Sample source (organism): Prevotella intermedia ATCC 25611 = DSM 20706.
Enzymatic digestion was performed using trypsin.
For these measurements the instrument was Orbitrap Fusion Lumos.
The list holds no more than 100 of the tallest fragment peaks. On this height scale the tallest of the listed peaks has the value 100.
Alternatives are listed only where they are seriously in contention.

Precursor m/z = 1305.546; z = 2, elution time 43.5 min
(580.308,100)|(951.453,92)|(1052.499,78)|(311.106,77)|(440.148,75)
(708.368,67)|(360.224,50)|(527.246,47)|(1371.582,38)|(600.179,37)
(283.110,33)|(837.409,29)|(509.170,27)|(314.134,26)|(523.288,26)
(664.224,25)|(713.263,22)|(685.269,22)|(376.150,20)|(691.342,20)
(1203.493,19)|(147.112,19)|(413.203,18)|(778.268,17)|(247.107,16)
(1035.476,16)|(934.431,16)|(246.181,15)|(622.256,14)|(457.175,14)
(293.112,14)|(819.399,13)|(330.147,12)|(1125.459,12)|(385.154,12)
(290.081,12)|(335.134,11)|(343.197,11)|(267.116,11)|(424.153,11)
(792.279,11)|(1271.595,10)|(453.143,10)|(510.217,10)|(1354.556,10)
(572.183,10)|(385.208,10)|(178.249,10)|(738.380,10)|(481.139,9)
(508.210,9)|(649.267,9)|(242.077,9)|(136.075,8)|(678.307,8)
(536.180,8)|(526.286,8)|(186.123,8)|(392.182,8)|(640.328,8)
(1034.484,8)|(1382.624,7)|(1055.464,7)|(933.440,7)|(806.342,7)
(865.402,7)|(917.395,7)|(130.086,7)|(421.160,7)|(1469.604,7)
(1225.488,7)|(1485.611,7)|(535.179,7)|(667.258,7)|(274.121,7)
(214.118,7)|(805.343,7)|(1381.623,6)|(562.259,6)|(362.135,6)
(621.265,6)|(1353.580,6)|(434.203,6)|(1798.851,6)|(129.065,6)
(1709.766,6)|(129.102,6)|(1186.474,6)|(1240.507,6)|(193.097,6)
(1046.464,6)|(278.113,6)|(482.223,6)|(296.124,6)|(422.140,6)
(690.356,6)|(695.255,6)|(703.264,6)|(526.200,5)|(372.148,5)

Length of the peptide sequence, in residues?
22 residues long.

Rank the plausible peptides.
1. M[+15.9949]YEC[+57.0215]LPTDVNPAC[+47.9847]TNEQGYNVK	probable

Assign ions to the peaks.
y5	580.308
y8	951.453
y9	1052.499
b2	311.106
b3	440.148
y6	708.368
y3	360.224
int. PTDVN	527.246
y12	1371.582
b4	600.179
a2	283.110
y7	837.409
int. PTD	314.134
y4	523.288
int. PAC[+47.9847]TNE	664.224
b5	713.263
a5	685.269
b3-CH4SO	376.150
y6-NH3	691.342
y10	1203.493
y1	147.112
int. PTDV	413.203
b2-CH4SO	247.107
y9-NH3	1035.476
y8-NH3	934.431
y2	246.181
int. YE	293.112
y7-H2O	819.399
b9	1125.459
int. EC[+57.0215]	290.081
int. GYN	335.134
y3-NH3	343.197
int. YEC[+57.0215]	453.143
y12-NH3	1354.556
a4	572.183
b5-CH4SO	649.267
Imm-Y	136.075
b4-CH4SO	536.180
int. VN-CO	186.123
y9-H2O	1034.484
y8-H2O	933.440
y1-NH3	130.086
int. PAC[+47.9847]TN	535.179
int. C[+57.0215]L	274.121
int. VN	214.118
y12-H2O	1353.580
int. GYNV	434.203
y1-H2O	129.102
y10-NH3	1186.474
int. YN	278.113
int. PTD-H2O	296.124
b3-H2O	422.140
b5-H2O	695.255
int. NEQ	372.148

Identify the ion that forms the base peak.
m/z 580.308: y5, the last 5 residues (GYNVK), charge 1+.

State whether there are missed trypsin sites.
No.

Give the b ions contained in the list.
b2, b3, b4, b5 and b9.

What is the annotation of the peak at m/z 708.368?
m/z 708.368 is labelled y6, which refers to the last 6 residues (QGYNVK), charge 1+.